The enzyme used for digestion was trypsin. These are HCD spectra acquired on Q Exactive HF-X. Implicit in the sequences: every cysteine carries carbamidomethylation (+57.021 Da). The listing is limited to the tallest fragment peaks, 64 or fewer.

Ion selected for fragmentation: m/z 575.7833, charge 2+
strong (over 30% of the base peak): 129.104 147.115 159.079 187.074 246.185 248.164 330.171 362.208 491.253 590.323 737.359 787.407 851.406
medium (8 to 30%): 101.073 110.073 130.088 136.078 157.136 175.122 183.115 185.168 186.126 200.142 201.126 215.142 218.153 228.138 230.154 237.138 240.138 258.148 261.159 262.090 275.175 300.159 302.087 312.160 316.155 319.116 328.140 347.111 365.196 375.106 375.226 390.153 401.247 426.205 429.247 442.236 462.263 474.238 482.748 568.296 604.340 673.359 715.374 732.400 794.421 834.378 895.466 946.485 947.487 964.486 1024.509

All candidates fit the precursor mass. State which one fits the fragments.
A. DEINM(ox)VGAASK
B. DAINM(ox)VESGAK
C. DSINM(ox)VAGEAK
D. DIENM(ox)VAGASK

The answer is B.

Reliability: secure
Fragment assignments: 129.104 (y1-H2O); 130.088 (y1-NH3); 147.115 (y1); 159.079 (a2); 187.074 (b2); 200.142 (y2-H2O); 201.126 (y2-NH3); 218.153 (y2); 228.138 (int. IN); 258.148 (y3-NH3); 262.090 (int. NM(ox)); 275.175 (y3); 300.159 (b3); 316.155 (int. VES); 362.208 (y4); 426.205 (y8 2+); 474.238 (y9-NH3 2+); 482.748 (y9 2+); 491.253 (y5); 590.323 (y6); 673.359 (y7-CH4SO); 737.359 (y7); 787.407 (y8-CH4SO); 834.378 (y8-NH3); 851.406 (y8); 946.485 (y9-H2O); 964.486 (y9)